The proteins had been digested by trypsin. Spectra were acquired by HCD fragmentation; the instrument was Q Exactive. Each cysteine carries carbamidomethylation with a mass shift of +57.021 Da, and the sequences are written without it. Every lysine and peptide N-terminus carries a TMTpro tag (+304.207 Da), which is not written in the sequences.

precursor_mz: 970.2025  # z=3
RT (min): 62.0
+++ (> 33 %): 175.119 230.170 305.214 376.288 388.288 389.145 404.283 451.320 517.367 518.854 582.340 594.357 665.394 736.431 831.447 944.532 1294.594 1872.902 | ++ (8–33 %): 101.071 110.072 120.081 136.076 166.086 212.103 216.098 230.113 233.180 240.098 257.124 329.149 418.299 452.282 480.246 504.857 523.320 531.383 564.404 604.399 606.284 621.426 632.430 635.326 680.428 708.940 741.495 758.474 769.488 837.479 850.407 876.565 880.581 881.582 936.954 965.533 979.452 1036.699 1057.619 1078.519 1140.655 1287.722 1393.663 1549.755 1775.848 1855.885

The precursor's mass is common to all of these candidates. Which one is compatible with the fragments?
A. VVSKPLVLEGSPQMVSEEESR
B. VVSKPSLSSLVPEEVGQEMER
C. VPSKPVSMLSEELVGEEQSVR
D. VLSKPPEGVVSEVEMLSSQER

VLSKPPEGVVSEVEMLSSQER, candidate D. Matched b and y ions: 2 for A, 2 for B, 2 for C and 19 for D.

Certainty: confident
Peak annotations:
  101.071 immonium Q
  175.119 y1
  305.214 tag ion
  376.288 a1
  404.283 b1
  480.246 internal PPEGV
  517.367 b2
  518.854 b4^2+
  604.399 b3
  606.284 y5
  680.428 b7^2+
  708.940 b8^2+
  758.474 b9^2+
  850.407 y7
  936.954 y17^2+
  979.452 y8
  1036.699 b4
  1078.519 y9
  1294.594 y11
  1393.663 y12
  1549.755 y14
  1775.848 y16
  1855.885 y17-NH3
  1872.902 y17